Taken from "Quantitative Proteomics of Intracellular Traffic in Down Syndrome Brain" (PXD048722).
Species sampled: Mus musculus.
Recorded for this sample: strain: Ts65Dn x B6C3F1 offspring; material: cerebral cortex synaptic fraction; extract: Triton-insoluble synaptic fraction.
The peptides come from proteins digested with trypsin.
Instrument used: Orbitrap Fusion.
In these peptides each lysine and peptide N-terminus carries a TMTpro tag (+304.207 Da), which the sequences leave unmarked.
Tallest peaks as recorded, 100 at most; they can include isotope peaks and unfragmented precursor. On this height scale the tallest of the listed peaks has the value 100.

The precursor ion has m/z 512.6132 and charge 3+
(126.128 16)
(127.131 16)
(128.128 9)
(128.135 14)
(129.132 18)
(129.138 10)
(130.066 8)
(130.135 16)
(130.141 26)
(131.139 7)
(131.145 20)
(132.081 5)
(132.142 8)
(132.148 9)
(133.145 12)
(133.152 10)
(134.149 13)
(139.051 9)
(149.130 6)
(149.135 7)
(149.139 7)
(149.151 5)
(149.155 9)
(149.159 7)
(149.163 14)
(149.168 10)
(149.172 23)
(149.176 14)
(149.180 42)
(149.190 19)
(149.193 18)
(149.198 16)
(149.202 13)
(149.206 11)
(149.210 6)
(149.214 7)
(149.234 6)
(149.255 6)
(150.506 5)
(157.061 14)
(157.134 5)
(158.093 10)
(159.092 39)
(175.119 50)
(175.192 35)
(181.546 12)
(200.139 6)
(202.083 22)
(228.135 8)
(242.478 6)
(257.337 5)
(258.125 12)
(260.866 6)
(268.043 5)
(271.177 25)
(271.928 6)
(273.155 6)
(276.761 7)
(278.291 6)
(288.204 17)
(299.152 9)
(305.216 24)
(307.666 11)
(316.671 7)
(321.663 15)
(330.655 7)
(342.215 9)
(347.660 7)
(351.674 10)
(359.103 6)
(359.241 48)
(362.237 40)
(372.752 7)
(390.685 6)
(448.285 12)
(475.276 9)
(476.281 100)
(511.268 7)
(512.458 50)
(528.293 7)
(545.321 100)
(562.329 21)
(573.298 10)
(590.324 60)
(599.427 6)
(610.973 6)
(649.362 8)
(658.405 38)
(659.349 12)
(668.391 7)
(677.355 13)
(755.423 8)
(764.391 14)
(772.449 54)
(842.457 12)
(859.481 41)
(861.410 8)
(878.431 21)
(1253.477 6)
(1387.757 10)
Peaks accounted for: tag reporter 126.128, tag reporter 127.131, tag reporter 128.128, tag reporter 128.135, tag reporter 129.132, tag reporter 129.138, tag reporter 130.135, tag reporter 130.141, tag reporter 131.139, tag reporter 131.145, tag reporter 132.142, tag reporter 132.148, tag reporter 133.145, tag reporter 133.152, tag reporter 134.149, y1-NH3+ 158.093, imm(W) 159.092, y1+ 175.119, internal NI-CO 200.139, internal NS 202.083, internal NI 228.135, internal WA 258.125, y2-NH3+ 271.177, y2+ 288.204, intact tag 305.216, y3-NH3+ 342.215, y3+ 359.241, b1+ 362.237, a2+ 448.285, b2+ 476.281, y4-NH3+ 528.293, y4+ 545.321, a3+ 562.329, b3-NH3+ 573.298, b3+ 590.324, a4+ 649.362, y5+ 658.405, b4-H2O+ 659.349, b4+ 677.355, y6-NH3+ 755.423, b5+ 764.391, y6+ 772.449, y7-NH3+ 842.457, y7+ 859.481, b6-NH3+ 861.410, b6+ 878.431
Candidates: {"GNNSSNIWALR": 0.99}
Error: +0.1 ppm | Intensity explained: 65% | Bonds covered: 10 of 10 | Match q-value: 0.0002 | Source protein: Beta-adducin (Add2, Q9QYB8) | Location: 78-88 | Taxon: Mus musculus